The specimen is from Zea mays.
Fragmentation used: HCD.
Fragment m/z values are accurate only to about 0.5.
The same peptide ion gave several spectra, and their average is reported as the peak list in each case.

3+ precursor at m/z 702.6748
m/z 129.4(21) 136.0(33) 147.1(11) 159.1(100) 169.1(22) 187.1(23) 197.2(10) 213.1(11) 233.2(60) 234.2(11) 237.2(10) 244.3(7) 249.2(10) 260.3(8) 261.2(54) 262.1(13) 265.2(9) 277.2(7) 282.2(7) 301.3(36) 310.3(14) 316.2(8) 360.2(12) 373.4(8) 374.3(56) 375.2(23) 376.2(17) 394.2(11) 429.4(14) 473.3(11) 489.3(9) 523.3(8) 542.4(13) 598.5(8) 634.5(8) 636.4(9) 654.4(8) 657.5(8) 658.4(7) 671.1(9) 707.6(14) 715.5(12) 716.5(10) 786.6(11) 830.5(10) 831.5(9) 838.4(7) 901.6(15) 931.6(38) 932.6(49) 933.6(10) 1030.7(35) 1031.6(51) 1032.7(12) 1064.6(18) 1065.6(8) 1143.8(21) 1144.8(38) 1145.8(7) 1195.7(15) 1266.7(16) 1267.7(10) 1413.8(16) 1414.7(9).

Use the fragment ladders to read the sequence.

For precursor m/z 702.6748 and charge 3+: neutral mass 2105.003 Da.

y ladder (C-terminus first), start = water + proton (19.018):
y1 147.1: +128.1 = K/Q
y3 301.3: +154.2 = a gap (could be G + P, in either order)
y4 429.4: +128.1 = K/Q
y5 542.4: +113.0 = L/I
y6 657.5: +115.1 = D
y7 786.6: +129.1 = E
y8 901.6: +115.0 = D
y9 1064.6: +163.0 = Y
y10 1195.7: +131.1 = M
y11 1266.7: +71.0 = A
y12 1413.8: +147.1 = F
Step from the final y ion to the whole peptide (MH+): 692.2 = residues not identified by this step

b series from the N-terminal end, starting value H+ (1.007):
b 187.1: +186.1 = a gap (could be W, or A + D, or E + G, or S + V, in either order)
b 316.2: +129.1 = E

The complement of y 1413.8 lies 377.0 from b 316.2: residues not identified by this step

Combined: [186.1]E[377.0]FAMYDEDL(K/Q)[154.2](K/Q). These steps give only the mass of each gap. Any L could be I.

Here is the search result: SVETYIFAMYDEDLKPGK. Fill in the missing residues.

186.1 Da is SV, whose residues add up to 186.100.
377.0 Da is TYI, whose residues add up to 377.195.
154.2 Da is PG, whose residues add up to 154.074.
Its calculated mass is 2105.003 Da, and the precursor gives 2105.003.

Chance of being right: 99%
Annotated peaks: imm. Y = 136.0, y1 = 147.1, a2 = 159.1, b2-H2O = 169.1, b2 = 187.1, y3 = 301.3, b3 = 316.2, y4 = 429.4, y5 = 542.4, y10++ = 598.5, y6 = 657.5, y12++ = 707.6, y7 = 786.6, b14-H2O++ = 830.5, y8 = 901.6, y9 = 1064.6, y9 iso1 = 1065.6, y10 = 1195.7, y11 = 1266.7, y11 iso1 = 1267.7, y12 = 1413.8, y12 iso1 = 1414.7